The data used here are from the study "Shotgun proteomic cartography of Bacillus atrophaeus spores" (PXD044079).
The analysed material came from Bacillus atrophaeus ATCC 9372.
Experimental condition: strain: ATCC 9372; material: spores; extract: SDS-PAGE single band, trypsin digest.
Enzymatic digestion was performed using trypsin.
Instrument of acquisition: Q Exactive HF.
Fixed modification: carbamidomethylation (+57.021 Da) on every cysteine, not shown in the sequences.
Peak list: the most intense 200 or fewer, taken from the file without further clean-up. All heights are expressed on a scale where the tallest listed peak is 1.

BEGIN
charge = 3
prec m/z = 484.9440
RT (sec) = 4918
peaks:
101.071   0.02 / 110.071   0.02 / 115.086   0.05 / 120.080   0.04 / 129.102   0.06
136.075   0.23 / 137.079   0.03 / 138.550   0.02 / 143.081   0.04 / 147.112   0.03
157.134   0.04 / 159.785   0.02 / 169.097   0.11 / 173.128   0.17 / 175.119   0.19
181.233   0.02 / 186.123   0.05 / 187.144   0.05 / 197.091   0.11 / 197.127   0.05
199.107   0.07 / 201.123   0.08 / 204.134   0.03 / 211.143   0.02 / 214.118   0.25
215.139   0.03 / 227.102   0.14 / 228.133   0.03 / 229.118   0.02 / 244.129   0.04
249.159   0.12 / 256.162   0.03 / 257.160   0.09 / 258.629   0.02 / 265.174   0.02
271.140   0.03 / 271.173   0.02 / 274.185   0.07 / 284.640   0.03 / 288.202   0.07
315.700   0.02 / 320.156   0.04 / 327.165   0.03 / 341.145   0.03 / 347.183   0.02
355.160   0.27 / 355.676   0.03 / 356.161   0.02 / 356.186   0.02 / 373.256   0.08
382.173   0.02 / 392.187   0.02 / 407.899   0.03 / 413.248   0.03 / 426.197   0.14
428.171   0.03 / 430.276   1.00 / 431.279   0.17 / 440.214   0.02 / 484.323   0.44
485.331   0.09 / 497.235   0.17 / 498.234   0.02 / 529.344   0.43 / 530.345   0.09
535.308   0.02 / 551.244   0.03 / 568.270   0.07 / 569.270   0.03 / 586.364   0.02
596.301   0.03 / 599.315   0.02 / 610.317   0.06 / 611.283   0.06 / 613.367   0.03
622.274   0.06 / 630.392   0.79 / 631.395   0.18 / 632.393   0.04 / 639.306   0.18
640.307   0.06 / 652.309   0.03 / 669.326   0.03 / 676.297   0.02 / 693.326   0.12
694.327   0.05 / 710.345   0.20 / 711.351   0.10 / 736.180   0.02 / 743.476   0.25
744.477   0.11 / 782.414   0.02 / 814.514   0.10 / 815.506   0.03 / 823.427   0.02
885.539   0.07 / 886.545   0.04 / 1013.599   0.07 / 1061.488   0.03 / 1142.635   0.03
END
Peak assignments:
mz,ion
175.12,y1 +R
274.19,y2 +V
373.26,y3 +V
430.28,y4 +G
529.34,y5 +V
265.17,y5++
630.39,y6 +T
315.70,y6++
743.48,y7 +I
814.51,y8 +A
885.54,y9 +A
1013.60,y10 +Q
1142.64,y11 +E
214.12,b2 +VN
440.21,b4 +PE
568.27,b5 +Q
639.31,b6 +A
710.35,b7 +A
823.43,b8 +I
257.16,y2-NH3
413.25,y4-NH3
613.37,y6-NH3
197.09,b2-NH3
551.24,b5-NH3
622.27,b6-NH3
693.33,b7-NH3
186.12,a2
115.09,internal AA-CO
143.08,internal AA
173.13,internal TV-CO
187.14,internal IT-CO
197.13,internal IT-H2O
199.11,internal PE-CO
201.12,internal TV
215.14,internal IT
227.10,internal PE
271.14,internal QAA
341.15,internal NPE
355.16,internal PEQ
426.20,internal PEQA
497.24,internal PEQAA
610.32,internal PEQAAI
101.07,Imm-Q
356.16,internal PEQ M+1
431.28,y4 M+1
498.23,internal PEQAA M+1
530.35,y5 M+1
569.27,b5 M+1
631.40,y6 M+1
632.39,y6 M+2
640.31,b6 M+1
694.33,b7-NH3 M+1
711.35,b7 M+1
744.48,y7 M+1
886.55,y9 M+1
Peptide candidates:
1. VNPEQAAITVGVVR (almost certain)
Formula: C63H109N19O20; Calculated mass: 1451.8096 Da; Error: +0.4 ppm; Share of listed intensity explained: 76%; Bonds covered: 12 of 13; Organism: Bacillus atrophaeus; Precursor neutral mass: 1451.810 Da